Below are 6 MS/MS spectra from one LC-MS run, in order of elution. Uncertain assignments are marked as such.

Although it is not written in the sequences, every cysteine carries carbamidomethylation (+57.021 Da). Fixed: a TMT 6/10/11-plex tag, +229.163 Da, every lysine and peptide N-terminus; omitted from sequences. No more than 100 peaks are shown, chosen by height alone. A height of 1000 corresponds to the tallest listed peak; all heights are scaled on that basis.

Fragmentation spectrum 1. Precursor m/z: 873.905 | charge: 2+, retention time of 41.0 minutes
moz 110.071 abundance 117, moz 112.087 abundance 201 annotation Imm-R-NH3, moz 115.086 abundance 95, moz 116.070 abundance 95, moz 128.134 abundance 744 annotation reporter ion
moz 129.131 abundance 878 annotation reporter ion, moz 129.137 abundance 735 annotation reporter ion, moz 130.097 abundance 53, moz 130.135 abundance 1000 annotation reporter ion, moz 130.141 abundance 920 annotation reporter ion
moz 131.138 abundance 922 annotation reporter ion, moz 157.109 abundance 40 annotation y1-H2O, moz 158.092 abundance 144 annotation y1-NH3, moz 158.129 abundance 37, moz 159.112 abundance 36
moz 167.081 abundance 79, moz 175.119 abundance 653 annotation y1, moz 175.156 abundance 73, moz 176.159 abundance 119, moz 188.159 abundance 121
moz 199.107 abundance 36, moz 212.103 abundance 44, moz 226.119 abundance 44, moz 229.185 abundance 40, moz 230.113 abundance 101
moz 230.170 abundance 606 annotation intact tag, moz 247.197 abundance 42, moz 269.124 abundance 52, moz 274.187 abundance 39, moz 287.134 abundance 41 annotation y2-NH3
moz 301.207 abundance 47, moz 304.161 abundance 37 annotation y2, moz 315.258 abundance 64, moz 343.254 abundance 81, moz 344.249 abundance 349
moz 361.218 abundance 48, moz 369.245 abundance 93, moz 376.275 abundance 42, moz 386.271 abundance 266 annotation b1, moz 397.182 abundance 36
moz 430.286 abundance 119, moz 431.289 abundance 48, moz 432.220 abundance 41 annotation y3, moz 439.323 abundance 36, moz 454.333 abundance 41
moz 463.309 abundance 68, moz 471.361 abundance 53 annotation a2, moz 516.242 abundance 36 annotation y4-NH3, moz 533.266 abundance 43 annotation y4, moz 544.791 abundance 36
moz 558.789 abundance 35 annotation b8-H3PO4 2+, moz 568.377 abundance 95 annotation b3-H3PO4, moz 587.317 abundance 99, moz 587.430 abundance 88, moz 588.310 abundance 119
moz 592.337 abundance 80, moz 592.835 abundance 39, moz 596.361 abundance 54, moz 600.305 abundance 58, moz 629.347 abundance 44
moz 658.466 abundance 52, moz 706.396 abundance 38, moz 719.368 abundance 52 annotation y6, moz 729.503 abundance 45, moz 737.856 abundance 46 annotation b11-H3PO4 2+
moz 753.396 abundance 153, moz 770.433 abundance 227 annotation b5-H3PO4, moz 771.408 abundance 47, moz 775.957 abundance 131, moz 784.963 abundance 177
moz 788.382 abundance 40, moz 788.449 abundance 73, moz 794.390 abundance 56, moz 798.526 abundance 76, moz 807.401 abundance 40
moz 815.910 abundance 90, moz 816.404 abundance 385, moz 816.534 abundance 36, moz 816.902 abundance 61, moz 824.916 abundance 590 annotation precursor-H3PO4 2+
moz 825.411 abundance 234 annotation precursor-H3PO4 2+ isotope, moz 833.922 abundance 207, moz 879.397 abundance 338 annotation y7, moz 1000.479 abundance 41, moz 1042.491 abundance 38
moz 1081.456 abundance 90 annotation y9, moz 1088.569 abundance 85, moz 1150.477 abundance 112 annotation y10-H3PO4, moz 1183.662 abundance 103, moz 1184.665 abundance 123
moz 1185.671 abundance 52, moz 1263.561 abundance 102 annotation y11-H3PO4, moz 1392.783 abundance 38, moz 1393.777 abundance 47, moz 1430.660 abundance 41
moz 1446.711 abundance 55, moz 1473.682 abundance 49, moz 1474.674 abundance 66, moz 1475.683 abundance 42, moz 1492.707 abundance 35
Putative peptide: RLS(+79.97)SDCSVTQER
Confidence: 0.98
PTMs: phosphorylation on S3 | Molecular formula: C63[13C]4H117N21[15N]O28PS

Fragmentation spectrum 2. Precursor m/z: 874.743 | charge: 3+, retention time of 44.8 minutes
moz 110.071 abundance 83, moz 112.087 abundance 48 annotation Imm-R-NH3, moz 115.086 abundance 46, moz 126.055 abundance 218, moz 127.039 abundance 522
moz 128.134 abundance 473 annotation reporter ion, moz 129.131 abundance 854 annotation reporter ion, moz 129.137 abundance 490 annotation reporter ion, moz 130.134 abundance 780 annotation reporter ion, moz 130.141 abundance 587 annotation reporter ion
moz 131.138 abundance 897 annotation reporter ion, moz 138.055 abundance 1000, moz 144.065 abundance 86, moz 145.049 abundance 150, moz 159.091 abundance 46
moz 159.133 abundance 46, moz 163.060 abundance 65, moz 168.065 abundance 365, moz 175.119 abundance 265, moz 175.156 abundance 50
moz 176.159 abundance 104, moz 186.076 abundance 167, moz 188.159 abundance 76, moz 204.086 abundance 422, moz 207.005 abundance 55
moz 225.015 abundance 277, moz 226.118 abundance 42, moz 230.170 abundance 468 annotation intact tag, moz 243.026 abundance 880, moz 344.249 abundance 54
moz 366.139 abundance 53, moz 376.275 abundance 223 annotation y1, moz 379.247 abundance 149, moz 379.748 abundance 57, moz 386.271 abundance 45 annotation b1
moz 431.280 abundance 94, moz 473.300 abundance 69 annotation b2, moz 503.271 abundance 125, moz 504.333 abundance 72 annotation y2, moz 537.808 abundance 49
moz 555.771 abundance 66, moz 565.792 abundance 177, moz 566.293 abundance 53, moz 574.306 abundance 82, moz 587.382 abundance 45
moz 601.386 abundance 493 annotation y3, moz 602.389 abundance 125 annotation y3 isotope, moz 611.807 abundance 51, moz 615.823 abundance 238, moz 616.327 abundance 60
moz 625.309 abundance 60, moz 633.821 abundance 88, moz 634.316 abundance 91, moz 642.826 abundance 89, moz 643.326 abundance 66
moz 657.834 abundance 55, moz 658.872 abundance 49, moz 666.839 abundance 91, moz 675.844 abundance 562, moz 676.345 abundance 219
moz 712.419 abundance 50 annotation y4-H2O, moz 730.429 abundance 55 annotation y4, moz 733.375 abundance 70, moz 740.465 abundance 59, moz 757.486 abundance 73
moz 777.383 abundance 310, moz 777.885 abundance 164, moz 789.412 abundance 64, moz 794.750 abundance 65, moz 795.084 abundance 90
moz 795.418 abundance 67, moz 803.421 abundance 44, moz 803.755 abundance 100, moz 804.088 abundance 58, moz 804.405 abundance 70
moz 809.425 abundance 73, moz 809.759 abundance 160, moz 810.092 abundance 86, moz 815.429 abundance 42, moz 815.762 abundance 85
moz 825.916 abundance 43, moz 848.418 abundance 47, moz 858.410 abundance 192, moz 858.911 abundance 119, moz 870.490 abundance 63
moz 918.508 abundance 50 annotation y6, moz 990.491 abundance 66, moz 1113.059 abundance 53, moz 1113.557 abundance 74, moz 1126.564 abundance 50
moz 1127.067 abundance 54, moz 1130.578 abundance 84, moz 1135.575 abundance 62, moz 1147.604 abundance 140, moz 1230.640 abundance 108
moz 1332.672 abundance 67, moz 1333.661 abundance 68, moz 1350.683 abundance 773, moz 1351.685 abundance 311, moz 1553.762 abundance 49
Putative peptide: RSRPTS(+79.97)EGS(+79.97)DIESTEPQK
Confidence: 0.40
Lower-ranked matches: RSRPTSEGS(+79.97)DIES(+79.97)TEPQK, 0.25; RSRPT(+79.97)SEGS(+79.97)DIESTEPQK, 0.10; RSRPT(+79.97)S(+79.97)EGSDIESTEPQK, 0.10; something else, 0.15
The fragments leave the site open.

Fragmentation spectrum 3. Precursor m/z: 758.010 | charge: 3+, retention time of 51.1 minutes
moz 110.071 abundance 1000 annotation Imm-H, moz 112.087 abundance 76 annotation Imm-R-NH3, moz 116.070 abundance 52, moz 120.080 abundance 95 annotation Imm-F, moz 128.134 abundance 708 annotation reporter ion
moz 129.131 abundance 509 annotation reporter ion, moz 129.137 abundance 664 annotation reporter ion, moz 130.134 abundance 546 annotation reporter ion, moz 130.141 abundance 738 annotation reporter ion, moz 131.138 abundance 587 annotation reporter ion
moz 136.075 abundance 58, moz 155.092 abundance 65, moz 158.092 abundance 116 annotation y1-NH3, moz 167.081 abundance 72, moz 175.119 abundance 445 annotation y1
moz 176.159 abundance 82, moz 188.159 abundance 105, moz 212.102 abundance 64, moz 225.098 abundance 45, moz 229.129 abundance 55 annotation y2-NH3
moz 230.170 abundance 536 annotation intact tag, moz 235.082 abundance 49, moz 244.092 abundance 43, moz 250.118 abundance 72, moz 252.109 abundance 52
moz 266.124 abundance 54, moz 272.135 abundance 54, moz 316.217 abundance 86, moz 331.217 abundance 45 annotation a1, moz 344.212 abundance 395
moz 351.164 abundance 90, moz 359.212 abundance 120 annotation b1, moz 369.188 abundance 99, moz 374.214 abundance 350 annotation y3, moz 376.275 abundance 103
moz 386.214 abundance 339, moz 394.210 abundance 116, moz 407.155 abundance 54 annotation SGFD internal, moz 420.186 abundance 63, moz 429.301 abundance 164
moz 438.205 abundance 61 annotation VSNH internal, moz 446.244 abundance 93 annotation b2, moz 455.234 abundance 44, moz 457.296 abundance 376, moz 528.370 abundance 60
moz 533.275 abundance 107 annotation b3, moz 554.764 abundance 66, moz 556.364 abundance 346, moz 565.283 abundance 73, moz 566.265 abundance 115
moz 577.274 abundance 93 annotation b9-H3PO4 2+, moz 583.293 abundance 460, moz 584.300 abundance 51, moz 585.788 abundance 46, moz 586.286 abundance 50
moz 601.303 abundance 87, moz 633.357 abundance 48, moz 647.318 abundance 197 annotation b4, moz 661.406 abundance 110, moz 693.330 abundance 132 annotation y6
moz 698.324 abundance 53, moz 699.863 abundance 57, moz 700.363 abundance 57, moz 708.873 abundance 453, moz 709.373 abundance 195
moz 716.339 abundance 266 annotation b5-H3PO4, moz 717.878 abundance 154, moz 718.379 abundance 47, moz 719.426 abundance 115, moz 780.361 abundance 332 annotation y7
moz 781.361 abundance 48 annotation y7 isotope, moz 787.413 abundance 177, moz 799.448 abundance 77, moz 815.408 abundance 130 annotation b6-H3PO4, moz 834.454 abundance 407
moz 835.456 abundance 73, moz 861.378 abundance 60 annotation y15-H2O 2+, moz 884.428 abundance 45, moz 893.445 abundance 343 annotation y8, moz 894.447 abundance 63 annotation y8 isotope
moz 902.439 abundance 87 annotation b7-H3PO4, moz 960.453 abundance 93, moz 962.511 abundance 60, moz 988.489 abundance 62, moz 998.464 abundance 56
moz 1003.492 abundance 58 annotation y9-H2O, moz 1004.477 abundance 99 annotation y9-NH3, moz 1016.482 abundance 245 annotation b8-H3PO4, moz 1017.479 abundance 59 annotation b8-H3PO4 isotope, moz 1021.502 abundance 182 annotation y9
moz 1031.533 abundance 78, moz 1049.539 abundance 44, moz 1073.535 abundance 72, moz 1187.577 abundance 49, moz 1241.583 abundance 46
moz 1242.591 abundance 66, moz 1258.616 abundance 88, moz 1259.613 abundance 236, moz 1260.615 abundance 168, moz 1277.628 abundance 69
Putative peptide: ESSNS(+79.97)VSNHQLSGFDQAR
Confidence: 0.95
PTMs: phosphorylation on S5 | Molecular formula: C87[13C]4H144N28[15N]O37P

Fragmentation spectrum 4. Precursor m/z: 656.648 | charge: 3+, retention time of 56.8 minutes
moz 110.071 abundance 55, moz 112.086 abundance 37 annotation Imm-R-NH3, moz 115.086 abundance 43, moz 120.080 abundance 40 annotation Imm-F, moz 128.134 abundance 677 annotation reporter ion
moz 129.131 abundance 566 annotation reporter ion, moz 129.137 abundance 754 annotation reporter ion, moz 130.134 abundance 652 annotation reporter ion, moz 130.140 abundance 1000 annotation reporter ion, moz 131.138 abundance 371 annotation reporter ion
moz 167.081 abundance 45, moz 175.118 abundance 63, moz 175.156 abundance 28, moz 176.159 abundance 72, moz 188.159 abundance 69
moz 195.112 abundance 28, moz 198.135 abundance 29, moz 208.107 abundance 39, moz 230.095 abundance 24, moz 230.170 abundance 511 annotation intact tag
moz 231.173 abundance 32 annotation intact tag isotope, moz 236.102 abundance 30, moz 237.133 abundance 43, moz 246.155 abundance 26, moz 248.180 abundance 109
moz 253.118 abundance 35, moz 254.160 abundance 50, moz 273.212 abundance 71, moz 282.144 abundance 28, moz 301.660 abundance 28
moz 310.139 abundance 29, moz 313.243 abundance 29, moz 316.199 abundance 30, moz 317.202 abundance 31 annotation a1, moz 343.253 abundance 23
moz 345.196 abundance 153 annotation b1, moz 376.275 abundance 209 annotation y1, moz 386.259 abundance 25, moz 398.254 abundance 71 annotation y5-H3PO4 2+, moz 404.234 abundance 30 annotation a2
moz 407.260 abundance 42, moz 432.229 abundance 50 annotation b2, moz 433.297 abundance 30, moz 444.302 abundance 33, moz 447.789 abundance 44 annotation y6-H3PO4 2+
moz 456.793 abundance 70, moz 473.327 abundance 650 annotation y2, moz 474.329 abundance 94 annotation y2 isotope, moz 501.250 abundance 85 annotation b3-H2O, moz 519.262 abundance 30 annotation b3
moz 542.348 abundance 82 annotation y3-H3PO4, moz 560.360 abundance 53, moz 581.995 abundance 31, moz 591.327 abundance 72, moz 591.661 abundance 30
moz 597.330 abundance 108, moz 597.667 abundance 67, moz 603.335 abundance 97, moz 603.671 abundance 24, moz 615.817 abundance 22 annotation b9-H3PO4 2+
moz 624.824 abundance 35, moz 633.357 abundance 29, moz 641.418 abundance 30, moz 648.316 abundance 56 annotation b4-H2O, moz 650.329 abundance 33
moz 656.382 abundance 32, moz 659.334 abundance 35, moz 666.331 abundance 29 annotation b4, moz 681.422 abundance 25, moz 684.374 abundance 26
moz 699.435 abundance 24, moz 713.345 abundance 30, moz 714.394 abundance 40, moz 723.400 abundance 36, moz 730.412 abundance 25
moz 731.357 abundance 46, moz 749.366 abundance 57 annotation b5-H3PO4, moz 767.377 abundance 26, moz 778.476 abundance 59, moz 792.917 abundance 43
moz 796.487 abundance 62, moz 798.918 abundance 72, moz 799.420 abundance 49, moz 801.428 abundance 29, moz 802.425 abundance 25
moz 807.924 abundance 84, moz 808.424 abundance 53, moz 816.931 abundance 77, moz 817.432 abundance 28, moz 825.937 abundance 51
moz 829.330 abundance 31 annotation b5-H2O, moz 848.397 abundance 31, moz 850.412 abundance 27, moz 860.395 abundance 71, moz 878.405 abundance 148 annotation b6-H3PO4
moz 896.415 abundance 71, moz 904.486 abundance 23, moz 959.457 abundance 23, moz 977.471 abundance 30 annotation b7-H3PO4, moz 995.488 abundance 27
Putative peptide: DSSFT(+79.97)EVPRS(+79.97)PK
Confidence: 0.90
Lower-ranked matches: DSS(+79.97)FTEVPRS(+79.97)PK, 0.05
The fragments leave the site open.
PTMs: phosphorylation on T5 and phosphorylation on S10 | Molecular formula: C74[13C]8H134N18[15N]2O31P2

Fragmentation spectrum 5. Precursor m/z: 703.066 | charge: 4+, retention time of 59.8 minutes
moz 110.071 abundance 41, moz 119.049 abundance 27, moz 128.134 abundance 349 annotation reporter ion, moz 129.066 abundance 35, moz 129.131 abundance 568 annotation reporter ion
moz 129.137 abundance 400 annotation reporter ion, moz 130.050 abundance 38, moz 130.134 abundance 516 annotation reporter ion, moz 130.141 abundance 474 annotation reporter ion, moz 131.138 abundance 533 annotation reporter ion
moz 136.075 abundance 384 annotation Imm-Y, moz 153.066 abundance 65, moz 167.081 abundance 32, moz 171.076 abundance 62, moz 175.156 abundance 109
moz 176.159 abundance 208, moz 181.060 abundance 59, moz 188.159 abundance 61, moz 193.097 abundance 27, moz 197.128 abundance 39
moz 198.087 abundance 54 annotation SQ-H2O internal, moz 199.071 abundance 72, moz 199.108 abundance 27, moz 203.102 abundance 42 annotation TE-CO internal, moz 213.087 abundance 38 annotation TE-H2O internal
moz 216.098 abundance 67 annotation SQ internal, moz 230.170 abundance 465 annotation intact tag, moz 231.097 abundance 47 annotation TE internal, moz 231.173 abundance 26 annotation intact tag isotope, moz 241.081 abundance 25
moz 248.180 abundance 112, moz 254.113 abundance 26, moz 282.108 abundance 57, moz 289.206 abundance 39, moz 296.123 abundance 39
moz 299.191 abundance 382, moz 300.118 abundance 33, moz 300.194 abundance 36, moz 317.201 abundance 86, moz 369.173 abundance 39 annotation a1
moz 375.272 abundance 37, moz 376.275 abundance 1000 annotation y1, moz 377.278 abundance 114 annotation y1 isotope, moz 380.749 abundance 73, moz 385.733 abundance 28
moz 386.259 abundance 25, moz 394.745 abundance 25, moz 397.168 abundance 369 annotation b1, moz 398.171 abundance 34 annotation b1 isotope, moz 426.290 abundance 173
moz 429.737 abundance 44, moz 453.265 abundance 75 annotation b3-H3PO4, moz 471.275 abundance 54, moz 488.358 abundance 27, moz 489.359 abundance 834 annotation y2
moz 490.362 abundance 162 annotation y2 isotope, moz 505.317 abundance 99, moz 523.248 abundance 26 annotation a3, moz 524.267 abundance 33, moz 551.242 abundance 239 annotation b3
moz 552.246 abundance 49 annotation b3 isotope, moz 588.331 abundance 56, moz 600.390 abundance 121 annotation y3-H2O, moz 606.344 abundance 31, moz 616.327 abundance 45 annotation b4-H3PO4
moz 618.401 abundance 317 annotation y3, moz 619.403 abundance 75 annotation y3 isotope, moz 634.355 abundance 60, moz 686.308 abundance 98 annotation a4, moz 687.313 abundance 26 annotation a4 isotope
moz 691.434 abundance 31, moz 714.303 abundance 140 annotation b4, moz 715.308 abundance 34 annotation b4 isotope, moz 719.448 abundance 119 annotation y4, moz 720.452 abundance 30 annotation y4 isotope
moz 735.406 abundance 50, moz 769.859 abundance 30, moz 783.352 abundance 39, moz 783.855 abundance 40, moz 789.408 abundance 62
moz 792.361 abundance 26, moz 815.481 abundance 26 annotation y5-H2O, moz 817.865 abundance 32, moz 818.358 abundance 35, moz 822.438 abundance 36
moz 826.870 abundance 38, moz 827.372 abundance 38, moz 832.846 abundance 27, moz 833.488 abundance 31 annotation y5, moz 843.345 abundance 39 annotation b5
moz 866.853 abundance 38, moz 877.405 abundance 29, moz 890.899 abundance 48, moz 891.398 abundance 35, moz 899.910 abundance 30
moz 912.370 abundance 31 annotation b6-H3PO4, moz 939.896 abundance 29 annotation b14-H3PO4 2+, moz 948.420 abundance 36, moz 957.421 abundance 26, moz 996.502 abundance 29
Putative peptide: S(+79.97)PGYES(+79.97)ESSRYESQNTELK
Confidence: 0.45
Lower-ranked matches: S(+79.97)PGYESESSRYES(+79.97)QNTELK, 0.35; S(+79.97)PGYESES(+79.97)SRYESQNTELK, 0.05; S(+79.97)PGYESESS(+79.97)RYESQNTELK, 0.05
The fragments leave the site open.

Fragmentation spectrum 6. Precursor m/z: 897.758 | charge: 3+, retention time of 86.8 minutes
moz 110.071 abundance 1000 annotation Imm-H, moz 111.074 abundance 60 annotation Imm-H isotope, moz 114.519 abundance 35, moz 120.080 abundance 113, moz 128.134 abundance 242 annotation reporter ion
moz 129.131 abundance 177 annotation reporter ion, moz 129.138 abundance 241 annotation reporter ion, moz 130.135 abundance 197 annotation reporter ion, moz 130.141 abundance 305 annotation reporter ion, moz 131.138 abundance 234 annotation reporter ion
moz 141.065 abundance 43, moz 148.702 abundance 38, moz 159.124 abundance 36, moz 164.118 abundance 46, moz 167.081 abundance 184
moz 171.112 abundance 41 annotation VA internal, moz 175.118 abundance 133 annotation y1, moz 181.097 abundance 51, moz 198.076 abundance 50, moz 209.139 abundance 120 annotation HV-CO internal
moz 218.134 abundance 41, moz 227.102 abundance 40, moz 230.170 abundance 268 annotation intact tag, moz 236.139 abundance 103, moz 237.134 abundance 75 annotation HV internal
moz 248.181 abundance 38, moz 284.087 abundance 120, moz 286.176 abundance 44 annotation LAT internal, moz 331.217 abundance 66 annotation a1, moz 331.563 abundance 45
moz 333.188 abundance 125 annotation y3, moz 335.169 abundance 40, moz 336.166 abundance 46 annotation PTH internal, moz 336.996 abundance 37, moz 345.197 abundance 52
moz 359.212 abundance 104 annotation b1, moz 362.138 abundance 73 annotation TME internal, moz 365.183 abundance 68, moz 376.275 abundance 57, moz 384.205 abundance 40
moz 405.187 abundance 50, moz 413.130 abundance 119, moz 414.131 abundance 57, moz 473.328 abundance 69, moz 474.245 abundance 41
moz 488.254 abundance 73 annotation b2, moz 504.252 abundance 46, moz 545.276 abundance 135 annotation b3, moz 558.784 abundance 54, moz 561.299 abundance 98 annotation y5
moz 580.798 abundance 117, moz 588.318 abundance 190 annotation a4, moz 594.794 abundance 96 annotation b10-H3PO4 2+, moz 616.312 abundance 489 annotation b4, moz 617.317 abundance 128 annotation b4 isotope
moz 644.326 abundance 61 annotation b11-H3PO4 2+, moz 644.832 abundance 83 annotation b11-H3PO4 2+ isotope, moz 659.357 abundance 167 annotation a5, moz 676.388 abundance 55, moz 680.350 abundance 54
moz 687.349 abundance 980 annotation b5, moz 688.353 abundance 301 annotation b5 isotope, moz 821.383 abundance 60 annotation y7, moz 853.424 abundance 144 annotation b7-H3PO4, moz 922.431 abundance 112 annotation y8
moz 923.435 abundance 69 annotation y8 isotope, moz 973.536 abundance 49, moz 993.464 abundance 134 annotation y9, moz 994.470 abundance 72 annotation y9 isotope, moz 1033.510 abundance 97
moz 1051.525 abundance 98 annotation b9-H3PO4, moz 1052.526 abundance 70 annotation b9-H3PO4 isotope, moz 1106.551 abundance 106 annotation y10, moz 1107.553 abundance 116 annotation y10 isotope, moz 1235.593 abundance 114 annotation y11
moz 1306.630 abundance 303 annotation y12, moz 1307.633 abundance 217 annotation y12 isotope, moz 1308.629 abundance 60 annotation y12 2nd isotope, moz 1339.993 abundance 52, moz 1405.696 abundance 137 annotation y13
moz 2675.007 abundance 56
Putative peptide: EEGAAPS(+79.97)PTHVAELATMEVESAR
Confidence: 0.90
Lower-ranked matches: EEGAAPSPT(+79.97)HVAELATMEVESAR, 0.10
The fragments leave the site open.
PTMs: phosphorylation on S7 | Molecular formula: C107[13C]4H181N29[15N]O43PS

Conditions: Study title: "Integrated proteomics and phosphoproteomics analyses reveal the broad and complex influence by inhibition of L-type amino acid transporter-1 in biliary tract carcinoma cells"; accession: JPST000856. The specimen is from Homo sapiens. Cells treated with JPH203 for 1 day; proteins digested, TMT-labelled, phosphopeptides enriched by immobilized metal affinity chromatography (IMAC) or whole proteome analysed; fractionated; LC-MS/MS on Q Exactive with MS2-based TMT quantitation. Experimental condition: strain: KKU-100; material: biliary tract cancer cells; extract: IMAC phosphopeptide enrichment. Protein cleavage by trypsin. These spectra were measured on Q Exactive.